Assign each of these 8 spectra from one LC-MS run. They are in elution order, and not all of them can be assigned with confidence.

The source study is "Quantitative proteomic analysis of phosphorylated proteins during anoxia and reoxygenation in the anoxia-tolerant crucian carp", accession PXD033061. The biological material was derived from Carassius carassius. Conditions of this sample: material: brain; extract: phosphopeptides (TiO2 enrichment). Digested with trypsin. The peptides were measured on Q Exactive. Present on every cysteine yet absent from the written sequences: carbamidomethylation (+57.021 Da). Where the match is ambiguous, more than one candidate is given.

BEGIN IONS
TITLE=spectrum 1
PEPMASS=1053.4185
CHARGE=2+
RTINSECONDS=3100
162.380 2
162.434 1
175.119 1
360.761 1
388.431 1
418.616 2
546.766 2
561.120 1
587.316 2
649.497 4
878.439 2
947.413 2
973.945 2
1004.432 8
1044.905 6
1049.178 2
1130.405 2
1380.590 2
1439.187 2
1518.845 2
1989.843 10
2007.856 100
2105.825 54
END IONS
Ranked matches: {"DTERGS[+79.9663]EEEDQYPSLDR": 0.60, "DT[+79.9663]ERGSEEEDQYPSLDR": 0.30}
Ions assigned (first sequence):
* 175.119 = y1
* 587.316 = y5
* 878.439 = y7
* 1380.590 = y11
* 1130.405 = b10-H3PO4
* 1004.432 = p-H3PO4^2+
* 1044.905 = p-NH3^2+
* 2105.825 = p

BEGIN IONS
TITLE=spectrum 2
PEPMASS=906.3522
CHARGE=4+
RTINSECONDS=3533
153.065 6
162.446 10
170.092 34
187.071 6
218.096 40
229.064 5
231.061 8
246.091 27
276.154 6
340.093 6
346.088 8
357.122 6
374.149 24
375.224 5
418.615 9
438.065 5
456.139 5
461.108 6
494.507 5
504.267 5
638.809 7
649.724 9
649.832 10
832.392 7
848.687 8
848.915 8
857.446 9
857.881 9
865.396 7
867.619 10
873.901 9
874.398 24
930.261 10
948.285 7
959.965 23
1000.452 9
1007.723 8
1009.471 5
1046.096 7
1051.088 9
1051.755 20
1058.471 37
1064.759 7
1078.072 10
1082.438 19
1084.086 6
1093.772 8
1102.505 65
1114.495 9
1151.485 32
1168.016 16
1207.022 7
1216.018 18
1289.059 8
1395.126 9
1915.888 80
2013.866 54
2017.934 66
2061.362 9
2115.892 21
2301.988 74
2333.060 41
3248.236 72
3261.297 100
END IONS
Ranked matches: {"NMQGGDDDDDEEGETGLT[+79.9663]EEEKEEEEKEVEK": 0.85}
Backbone bonds with an ion: 12 of 30
Ions assigned:
* 276.154 = y2
* 375.224 = y3
* 504.267 = y4
* 638.809 = y10^2+
* 832.392 = y13^2+
* 2115.892 = y17
* 1058.471 = y17^2+
* 2301.988 = y19
* 1151.485 = y19^2+
* 1216.018 = y20^2+
* 1064.759 = y27^3+
* 246.091 = b2
* 374.149 = b3
* 948.285 = b9
* 3248.236 = b28
* 873.901 = y14-H3PO4^2+
* 2017.934 = y17-H3PO4
* 1009.471 = y17-H3PO4^2+
* 1114.495 = y18-NH3^2+
* 1102.505 = y19-H3PO4^2+
* 2333.060 = y20-H3PO4
* 1207.022 = y20-H2O^2+
* 1289.059 = y22-H3PO4^2+
* 229.064 = b2-NH3
* 357.122 = b3-NH3
* 218.096 = a2
* 187.071 = int(EG)
* 231.061 = int(DD)
* 346.088 = int(DDD)

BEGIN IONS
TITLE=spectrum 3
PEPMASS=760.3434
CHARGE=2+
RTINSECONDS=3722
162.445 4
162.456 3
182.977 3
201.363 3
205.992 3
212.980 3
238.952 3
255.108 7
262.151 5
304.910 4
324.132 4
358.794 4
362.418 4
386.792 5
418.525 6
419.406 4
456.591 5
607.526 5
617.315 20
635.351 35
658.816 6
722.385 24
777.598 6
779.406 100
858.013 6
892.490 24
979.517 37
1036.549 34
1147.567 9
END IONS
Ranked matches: {"STS[+79.9663]QGSIGSPIYSR": 0.75, "S[+79.9663]TSQGSIGSPIYSR": 0.15, "ST[+79.9663]SQGSIGSPIYSR": 0.05}
Ions assigned (first sequence):
* 262.151 = y2
* 635.351 = y5
* 722.385 = y6
* 779.406 = y7
* 892.490 = y8
* 979.517 = y9
* 1036.549 = y10
* 1147.567 = y11-NH3
* 617.315 = y12-H3PO4^2+

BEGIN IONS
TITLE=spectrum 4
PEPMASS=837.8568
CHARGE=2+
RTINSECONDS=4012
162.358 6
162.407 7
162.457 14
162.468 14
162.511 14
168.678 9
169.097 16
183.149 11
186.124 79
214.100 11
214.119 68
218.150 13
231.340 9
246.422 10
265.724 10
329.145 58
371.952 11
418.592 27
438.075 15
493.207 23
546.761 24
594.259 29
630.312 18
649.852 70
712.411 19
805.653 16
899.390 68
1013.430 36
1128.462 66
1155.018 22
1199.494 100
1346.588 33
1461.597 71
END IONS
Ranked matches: {"NVDFADNGTFTCDAK": 0.99}
Backbone bonds with an ion: 9 of 14
Ions assigned:
* 218.150 = y2
* 493.207 = y4
* 594.259 = y5
* 899.390 = y8
* 1013.430 = y9
* 1128.462 = y10
* 1199.494 = y11
* 1461.597 = y13
* 214.119 = b2
* 329.145 = b3
* 186.124 = a2

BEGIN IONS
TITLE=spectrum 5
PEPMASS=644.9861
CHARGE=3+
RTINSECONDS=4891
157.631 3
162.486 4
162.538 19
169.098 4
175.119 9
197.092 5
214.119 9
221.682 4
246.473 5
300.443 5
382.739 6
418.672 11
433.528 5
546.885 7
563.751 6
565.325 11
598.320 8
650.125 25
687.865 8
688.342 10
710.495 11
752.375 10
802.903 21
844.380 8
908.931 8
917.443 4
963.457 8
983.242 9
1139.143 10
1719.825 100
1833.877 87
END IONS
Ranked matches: {"VNDTETRLECLLNNNK": 0.90}
Backbone bonds with an ion: 5 of 15
Ions assigned:
* 687.865 = y11^2+
* 752.375 = y12^2+
* 802.903 = y13^2+
* 1719.825 = y14
* 1833.877 = y15
* 917.443 = y15^2+
* 214.119 = b2
* 908.931 = y15-NH3^2+
* 197.092 = b2-NH3

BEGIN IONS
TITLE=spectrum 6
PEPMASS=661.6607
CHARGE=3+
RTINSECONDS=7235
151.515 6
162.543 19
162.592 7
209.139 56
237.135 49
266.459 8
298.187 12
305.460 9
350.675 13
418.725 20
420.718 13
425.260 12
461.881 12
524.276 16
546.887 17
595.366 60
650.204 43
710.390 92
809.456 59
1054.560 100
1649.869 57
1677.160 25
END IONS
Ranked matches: {"HVPS[+79.9663]LDSISSAVDGLHLR": 0.55, "HVPSLDS[+79.9663]ISSAVDGLHLR": 0.35}
Ions assigned (first sequence):
* 425.260 = y3
* 595.366 = y5
* 298.187 = y5^2+
* 710.390 = y6
* 809.456 = y7
* 1054.560 = y10
* 237.135 = b2
* 209.139 = a2

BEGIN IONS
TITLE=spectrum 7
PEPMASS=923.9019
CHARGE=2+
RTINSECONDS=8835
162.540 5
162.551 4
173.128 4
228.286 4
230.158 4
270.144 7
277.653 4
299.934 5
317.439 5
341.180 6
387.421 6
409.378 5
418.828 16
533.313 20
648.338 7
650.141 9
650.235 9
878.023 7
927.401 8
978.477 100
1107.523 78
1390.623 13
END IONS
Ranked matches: {"LSSADS[+79.9663]VEGCLDCLLK": 0.35, "LSS[+79.9663]ADSVEGCLDCLLK": 0.30, "LS[+79.9663]SADSVEGCLDCLLK": 0.20}
Ions assigned (first sequence):
* 533.313 = y4
* 648.338 = y5
* 978.477 = y8
* 1107.523 = y9
* 1390.623 = y12-H3PO4
* 270.144 = b3-H2O
* 341.180 = b4-H2O
* 173.128 = a2

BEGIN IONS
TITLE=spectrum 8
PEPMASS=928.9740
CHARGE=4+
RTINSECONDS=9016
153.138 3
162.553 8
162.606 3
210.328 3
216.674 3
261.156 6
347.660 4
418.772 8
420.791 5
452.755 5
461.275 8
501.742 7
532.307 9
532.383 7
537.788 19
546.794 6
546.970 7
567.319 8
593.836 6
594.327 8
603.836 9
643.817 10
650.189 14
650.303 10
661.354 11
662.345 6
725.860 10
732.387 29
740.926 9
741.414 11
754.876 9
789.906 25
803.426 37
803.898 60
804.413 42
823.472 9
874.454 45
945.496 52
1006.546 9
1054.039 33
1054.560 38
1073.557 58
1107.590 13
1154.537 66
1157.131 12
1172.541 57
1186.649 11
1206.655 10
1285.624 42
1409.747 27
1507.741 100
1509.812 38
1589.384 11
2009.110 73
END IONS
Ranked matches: {"RILS[+79.9663]DVTHSTIFGVPVS[+79.9663]KSTQLLQAAAAEASLNK": 0.30, "RILS[+79.9663]DVTHSTIFGVPVSKS[+79.9663]TQLLQAAAAEASLNK": 0.30, "RILS[+79.9663]DVTHSTIFGVPVSKST[+79.9663]QLLQAAAAEASLNK": 0.15, "RILSDVT[+79.9663]HSTIFGVPVS[+79.9663]KSTQLLQAAAAEASLNK": 0.05}
Ions assigned (first sequence):
* 261.156 = y2
* 461.275 = y4
* 532.307 = y5
* 661.354 = y6
* 732.387 = y7
* 803.426 = y8
* 874.454 = y9
* 945.496 = y10
* 1073.557 = y11
* 1186.649 = y12
* 593.836 = y12^2+
* 1054.039 = y20^2+
* 501.742 = b8^2+
* 725.860 = b12^2+
* 1507.741 = b13
* 803.898 = b14^2+
* 2009.110 = y20-H3PO4
* 567.319 = b5-H3PO4
* 452.755 = b8-H3PO4^2+
* 1172.541 = b10-H2O
* 546.794 = b10-H3PO4^2+
* 1285.624 = b11-H2O
* 643.817 = b11-NH3^2+
* 1409.747 = b13-H3PO4